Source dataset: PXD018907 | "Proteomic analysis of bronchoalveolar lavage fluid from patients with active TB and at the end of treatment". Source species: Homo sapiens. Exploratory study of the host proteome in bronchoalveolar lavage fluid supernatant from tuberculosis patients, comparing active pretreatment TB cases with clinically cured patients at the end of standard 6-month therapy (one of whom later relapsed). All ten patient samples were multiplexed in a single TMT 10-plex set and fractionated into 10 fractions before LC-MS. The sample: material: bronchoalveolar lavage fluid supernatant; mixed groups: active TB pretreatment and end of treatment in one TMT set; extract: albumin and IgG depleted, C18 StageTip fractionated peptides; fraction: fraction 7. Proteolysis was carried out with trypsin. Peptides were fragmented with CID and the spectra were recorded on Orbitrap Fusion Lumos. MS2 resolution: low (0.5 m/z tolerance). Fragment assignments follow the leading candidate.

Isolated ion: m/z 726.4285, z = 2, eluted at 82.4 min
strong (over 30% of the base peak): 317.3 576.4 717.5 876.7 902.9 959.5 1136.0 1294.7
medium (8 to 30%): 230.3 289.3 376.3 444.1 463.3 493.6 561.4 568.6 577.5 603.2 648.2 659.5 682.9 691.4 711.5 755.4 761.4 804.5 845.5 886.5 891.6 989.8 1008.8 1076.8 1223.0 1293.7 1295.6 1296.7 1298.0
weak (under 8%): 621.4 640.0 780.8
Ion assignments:
y8: 1136.0
b6: 876.7
y3: 576.4
precursor-H2O++: 717.5
b1: 317.3
y4: 691.4
b4: 648.2
y6: 891.6
y2: 463.3
y5: 804.5
y1: 376.3
b7: 989.8
b8: 1076.8
a1: 289.3
y8++: 568.6
b5: 761.4
b3: 561.4
y3 M+1: 577.5
Sequences that fit:
1) (+229.16)-SPFSLDLSK(+229.16) | 0.99
Modifications: a TMT 6/10/11-plex tag on the N-terminus and a TMT 6/10/11-plex tag on K9; Monoisotopic mass: 1450.8437 Da; Mass error: -0.9 ppm; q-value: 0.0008; Termini: one end was not made by the enzyme; Stretches of unproven order: P2-F3